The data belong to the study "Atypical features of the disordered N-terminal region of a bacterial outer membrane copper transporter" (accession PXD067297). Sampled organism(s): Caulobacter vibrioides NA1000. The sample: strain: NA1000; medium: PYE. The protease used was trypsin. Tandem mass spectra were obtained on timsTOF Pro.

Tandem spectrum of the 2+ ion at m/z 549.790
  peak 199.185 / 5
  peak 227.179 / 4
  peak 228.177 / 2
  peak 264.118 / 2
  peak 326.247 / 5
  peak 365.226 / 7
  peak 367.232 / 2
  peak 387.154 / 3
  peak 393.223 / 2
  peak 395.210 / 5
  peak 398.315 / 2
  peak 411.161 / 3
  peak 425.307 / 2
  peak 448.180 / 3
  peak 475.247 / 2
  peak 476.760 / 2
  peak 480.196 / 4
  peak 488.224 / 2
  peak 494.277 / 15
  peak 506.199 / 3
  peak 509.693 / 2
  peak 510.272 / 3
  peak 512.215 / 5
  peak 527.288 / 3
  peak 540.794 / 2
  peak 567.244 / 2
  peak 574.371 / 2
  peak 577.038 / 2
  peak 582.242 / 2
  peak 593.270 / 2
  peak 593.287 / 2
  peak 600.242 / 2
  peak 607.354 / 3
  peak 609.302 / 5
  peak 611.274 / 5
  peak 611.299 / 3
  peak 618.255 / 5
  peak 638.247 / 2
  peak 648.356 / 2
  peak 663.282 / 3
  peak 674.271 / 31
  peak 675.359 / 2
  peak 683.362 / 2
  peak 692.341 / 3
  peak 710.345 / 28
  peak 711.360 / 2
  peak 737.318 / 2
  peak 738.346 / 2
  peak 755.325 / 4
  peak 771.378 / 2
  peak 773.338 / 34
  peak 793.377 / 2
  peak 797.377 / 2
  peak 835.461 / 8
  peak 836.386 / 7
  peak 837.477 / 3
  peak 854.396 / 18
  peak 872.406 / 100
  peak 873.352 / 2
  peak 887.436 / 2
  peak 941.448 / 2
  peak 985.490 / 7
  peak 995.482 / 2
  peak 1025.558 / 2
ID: IIVVGHTDTSG (0.99)
Formula: C47H79N13O17 | Calculated mass: 1097.5717 Da | Cleavages seen: 6 of 10 | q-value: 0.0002 | Residues whose order the peaks leave open: G5-H6, T7-D8, T9-G11
Peak annotations:
264.118,y3
480.196,y5
674.271,y7
773.338,y8
872.406,y9
985.490,y10
326.247,b3
425.307,b4
835.461,b8
755.325,y8-18
854.396,y9-18
393.223,internal VVGH
411.161,internal GHTD